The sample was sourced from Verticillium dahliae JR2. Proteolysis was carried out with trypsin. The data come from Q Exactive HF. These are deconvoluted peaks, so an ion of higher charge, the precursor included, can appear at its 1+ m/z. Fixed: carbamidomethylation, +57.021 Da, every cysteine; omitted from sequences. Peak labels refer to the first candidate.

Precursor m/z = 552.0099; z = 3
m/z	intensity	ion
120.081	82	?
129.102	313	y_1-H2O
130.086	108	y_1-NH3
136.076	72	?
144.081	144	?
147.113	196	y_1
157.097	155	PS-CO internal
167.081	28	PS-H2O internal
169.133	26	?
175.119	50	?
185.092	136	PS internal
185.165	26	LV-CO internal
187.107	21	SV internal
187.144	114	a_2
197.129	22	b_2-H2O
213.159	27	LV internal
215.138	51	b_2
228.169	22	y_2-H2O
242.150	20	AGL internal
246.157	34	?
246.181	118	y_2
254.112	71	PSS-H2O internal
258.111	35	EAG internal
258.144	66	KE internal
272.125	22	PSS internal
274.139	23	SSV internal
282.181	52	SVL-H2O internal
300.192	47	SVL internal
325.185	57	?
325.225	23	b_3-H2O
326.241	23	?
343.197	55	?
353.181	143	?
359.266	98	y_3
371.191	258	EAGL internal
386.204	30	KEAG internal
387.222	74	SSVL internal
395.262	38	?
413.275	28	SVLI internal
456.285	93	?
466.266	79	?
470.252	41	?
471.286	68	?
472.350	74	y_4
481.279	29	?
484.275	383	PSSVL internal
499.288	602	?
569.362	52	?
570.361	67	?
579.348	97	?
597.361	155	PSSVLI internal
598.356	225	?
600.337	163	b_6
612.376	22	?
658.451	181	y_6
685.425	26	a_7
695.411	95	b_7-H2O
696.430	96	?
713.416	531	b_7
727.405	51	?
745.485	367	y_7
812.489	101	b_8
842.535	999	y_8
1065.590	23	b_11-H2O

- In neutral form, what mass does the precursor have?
  Result 1653.008 Da; calc: (m/z − 1.00728) × 3.

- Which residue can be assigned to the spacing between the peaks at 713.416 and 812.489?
  The gap equals 99.073 and corresponds to valine (V), which has a residue mass of 99.068.

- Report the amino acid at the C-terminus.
  The residue is lysine (K).

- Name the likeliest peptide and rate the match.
  TLKEAGLVPSSVLIVK
Probability correct: 99%

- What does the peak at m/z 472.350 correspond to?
  Ion y_4 is the peak at m/z 472.350: the last 4 residues (LIVK), charge 1+.